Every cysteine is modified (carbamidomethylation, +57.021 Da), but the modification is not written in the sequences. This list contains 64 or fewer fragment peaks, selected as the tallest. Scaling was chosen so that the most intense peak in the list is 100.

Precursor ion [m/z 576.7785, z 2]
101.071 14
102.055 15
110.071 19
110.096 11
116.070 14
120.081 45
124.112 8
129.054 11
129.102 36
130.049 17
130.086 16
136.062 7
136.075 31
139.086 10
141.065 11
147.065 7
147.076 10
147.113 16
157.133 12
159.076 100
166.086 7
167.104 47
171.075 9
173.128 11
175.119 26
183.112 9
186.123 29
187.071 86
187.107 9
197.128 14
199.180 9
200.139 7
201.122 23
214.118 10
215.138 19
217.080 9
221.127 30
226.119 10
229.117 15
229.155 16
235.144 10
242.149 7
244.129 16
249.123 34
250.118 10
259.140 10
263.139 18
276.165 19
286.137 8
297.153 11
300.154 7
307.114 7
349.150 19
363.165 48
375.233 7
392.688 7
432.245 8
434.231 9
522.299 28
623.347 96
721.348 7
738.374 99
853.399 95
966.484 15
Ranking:
1. DALDN[Deamidated]TFVTR (prob. 99%)
Formula: C49H77N13O19
Calculated mass: 1151.5459 Da
Bonds covered: 8 of 9
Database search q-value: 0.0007
Protein: 40S ribosomal protein S4 (DASC09_021130, A0AAV5QIW6)
Residues: 212-221
Measured neutral mass: 1151.542 Da
Annotated peaks:
* 120.08 = F immonium
* 159.08 = a2
* 173.13 = int(VT-CO)
* 175.12 = y1
* 183.11 = int(VT-H2O)
* 187.07 = b2
* 201.12 = int(VT)
* 217.08 = int(N[Deamidated]T)
* 221.13 = int(TF-CO)
* 229.12 = int(LD)
* 249.12 = int(TF)
* 259.14 = y2-NH3
* 276.17 = y2
* 300.15 = b3
* 375.23 = y3
* 522.30 = y4
* 623.35 = y5
* 721.35 = y6-NH3
* 738.37 = y6
* 853.40 = y7
* 966.48 = y8

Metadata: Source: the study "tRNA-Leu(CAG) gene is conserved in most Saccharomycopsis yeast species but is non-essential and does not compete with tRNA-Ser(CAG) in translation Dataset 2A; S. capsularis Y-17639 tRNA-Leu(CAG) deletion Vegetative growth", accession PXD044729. Organism: Saccharomycopsis capsularis. Sample conditions: strain: NRRL Y-17639; genotype: tRNA-Leu(CAG) deletion; material: cells; medium: YPD agar; time: 3 days vegetative growth. The peptides come from proteins digested with trypsin. The data come from Q Exactive. The software merged each recognised isotope cluster into one peak at charge 1.